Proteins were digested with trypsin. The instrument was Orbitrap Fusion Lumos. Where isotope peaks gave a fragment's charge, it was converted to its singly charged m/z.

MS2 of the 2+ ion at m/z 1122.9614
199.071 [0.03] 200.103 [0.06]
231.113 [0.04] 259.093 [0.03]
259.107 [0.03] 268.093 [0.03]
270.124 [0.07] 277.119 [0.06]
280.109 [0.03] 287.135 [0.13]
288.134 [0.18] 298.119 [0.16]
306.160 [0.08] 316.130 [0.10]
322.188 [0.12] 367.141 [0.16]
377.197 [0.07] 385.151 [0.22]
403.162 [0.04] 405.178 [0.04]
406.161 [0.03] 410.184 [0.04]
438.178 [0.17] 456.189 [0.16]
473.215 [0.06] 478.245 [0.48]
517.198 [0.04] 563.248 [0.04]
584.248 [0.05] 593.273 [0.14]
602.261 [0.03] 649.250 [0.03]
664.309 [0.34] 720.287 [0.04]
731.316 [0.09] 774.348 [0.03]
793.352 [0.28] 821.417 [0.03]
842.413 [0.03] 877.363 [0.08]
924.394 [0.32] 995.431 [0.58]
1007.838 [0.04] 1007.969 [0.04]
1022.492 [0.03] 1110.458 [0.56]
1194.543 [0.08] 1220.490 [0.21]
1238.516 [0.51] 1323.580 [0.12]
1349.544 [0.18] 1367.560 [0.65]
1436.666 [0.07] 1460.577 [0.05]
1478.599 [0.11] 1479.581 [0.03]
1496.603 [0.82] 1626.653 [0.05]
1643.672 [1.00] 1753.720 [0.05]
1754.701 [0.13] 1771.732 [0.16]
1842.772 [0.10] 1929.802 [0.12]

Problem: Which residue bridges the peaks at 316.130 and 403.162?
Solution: The observed gap, 87.032, agrees with the residue mass of serine (S), 87.032.

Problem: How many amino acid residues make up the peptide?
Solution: 19 residues in total.

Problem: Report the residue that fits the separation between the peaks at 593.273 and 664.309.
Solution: The residue mass of alanine (A) is 71.037, which matches the gap of 71.036.

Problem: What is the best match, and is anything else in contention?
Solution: EWSAQFEEQDAMEADTAMR (confident, 99%)

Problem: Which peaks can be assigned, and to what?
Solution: 200.103 = AQ internal; 259.093 = EE internal; 259.107 = FE-18 internal; 277.119 = FE internal; 287.135 = SAQ internal; 288.134 = a2; 298.119 = b2-18; 306.160 = y2; 316.130 = b2; 377.197 = y3; 385.151 = b3-18; 403.162 = b3; 405.178 = QFE internal; 406.161 = FEE internal; 456.189 = b4-18; 473.215 = WSAQ internal; 478.245 = y4; 584.248 = b5-18; 593.273 = y5; 602.261 = b5; 664.309 = y6; 731.316 = b6-18; 793.352 = y7; 877.363 = y15-18^2; 924.394 = y8; 995.431 = y9; 1110.458 = y10; 1238.516 = y11; 1349.544 = y12-18; 1367.560 = y12; 1478.599 = y13-18; 1479.581 = y13-17; 1496.603 = y13; 1626.653 = y14-17; 1643.672 = y14; 1753.720 = y15-18; 1754.701 = y15-17; 1771.732 = y15; 1842.772 = y16; 1929.802 = y17

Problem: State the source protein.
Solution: Eukaryotic translation initiation factor 3 subunit B (PRT1, P06103), residues 682 to 700.

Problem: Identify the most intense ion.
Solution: m/z 1643.672 represents y14, namely the last 14 residues (FEEQDAMEADTAMR), charge 1+.

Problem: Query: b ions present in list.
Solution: b2, b3 and b5.